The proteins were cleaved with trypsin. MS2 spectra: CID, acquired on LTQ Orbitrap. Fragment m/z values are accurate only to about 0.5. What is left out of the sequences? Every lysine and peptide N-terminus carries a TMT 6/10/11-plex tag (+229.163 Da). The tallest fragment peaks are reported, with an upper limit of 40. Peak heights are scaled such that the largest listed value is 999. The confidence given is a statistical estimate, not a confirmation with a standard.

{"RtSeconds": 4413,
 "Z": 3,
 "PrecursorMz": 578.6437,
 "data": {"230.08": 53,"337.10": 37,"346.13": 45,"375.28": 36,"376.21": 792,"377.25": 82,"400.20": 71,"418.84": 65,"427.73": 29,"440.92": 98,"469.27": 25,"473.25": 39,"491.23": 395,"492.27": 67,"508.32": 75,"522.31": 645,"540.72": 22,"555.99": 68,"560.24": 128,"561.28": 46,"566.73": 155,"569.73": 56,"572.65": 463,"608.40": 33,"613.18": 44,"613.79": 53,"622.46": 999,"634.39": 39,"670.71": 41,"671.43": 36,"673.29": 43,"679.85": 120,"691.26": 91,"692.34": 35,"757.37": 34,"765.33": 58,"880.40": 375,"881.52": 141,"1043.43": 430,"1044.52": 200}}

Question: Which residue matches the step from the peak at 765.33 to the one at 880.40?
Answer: Gap of 115.07 observed, consistent with residue mass 115.03 for aspartate (D).

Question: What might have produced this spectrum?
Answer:
1) GISFMDYLSDK [99%]

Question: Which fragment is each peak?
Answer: 622.46 [b9²⁺], 376.21 [y1], 522.31 [b7²⁺], 572.65 [p-H2O³⁺], 1043.43 [b7], 491.23 [y2], 880.40 [b6], 1044.52 [b7 isotope], 881.52 [b6 isotope], 560.24 [y3-H2O], 679.85 [b10²⁺], 440.92 [b6²⁺], 691.26 [y4], 377.25 [y1 isotope], 400.20 [b2], 492.27 [y2 isotope], 418.84 [y5-H2O²⁺], 765.33 [b5], 569.73 [b8-H2O²⁺], 346.13 [y4²⁺], 673.29 [y4-H2O], 670.71 [b10-H2O²⁺], 634.39 [b4], 473.25 [y2-H2O], 692.34 [y4 isotope], 427.73 [y5²⁺], 469.27 [b3-H2O]

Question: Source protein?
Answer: Bridge-like lipid transfer protein family member 3B (BLTP3B, A0JNW5), residues 960 to 970.

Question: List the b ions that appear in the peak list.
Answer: b2, b4, b5, b6, b7, b9 and b10.

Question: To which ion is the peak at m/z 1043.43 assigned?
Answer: At m/z 1043.43 the ion is b7, which denotes the first 7 residues (GISFMDY), charge 1+.

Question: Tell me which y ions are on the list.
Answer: y1, y2, y4 and y5.